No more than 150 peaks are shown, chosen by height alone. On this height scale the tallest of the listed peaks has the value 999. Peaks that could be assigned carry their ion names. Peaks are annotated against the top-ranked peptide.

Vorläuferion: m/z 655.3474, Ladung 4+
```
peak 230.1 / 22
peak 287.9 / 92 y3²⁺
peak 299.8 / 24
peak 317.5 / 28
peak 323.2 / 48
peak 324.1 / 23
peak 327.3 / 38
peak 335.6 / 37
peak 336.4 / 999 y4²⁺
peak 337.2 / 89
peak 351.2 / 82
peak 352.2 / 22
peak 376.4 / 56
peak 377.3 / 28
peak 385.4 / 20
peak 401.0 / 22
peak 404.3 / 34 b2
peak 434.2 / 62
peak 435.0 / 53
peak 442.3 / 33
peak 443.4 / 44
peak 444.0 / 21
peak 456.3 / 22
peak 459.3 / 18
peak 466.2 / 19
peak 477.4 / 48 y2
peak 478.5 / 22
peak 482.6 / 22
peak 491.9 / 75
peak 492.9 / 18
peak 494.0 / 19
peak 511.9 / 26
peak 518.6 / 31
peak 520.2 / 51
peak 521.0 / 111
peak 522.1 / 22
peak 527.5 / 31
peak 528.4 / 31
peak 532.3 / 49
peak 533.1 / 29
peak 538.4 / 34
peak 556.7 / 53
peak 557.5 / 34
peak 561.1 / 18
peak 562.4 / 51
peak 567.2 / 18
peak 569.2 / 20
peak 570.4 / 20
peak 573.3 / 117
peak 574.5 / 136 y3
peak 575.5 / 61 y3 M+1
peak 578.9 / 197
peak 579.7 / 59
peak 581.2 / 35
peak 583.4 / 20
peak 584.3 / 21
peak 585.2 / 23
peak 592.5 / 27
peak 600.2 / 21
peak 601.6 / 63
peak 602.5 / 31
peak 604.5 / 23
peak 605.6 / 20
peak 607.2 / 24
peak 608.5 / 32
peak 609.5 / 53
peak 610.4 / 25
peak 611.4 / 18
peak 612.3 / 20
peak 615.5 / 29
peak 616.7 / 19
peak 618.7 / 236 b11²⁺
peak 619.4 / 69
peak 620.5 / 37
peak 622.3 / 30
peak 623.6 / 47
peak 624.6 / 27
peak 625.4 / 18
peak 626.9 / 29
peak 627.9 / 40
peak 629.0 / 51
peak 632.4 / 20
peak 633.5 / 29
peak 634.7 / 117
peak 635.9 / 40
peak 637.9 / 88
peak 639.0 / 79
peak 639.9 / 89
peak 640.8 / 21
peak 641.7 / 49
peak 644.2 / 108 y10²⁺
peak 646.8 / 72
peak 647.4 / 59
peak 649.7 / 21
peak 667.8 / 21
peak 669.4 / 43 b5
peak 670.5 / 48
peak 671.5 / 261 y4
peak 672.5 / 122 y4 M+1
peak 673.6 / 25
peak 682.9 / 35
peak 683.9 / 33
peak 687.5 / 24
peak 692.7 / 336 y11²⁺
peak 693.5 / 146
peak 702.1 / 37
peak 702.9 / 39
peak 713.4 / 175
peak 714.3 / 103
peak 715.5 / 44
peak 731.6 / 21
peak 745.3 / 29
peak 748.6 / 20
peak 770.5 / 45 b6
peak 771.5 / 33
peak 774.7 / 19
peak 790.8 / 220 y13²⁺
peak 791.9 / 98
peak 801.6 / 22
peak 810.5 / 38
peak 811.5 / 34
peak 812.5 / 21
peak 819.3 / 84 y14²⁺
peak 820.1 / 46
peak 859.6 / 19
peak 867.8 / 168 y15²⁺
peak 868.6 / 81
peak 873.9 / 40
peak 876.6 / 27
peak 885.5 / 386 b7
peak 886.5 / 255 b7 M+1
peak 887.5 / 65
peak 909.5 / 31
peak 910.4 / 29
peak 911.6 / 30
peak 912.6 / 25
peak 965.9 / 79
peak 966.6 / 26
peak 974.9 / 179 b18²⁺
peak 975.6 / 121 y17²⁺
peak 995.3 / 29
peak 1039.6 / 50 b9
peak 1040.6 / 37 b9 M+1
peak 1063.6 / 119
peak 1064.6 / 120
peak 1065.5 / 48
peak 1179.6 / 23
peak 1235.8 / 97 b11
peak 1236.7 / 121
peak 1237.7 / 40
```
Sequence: [TMT6plex]-SSPPATDPGPVPSSPSQEPPTK[TMT6plex]
How sure: 99%
Lower-ranked matches: none
Modifications: a TMT 6/10/11-plex tag on the N-terminus and a TMT 6/10/11-plex tag on K22
Formula: C109[13C]8H186N26[15N]2O39
Calculated mass: 2617.3641 Da
Error: -1.4 ppm
Matched intensity: 43%
Backbone bonds with an ion: 11 of 21
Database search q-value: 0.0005
From protein: UBX domain-containing protein 1 (Ubxn1, Q922Y1)
Precursor neutral mass: 2617.360 Da
Residues whose order the peaks leave open: S1-S2, P3-A5, P10-V11, S13-E18, T21-K22

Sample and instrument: The sample was sourced from Mus musculus. Proteolysis: trypsin. Acquisition details: instrument Orbitrap Fusion Lumos, fragmentation CID. Low-resolution MS/MS; allow 0.5 m/z on fragment masses.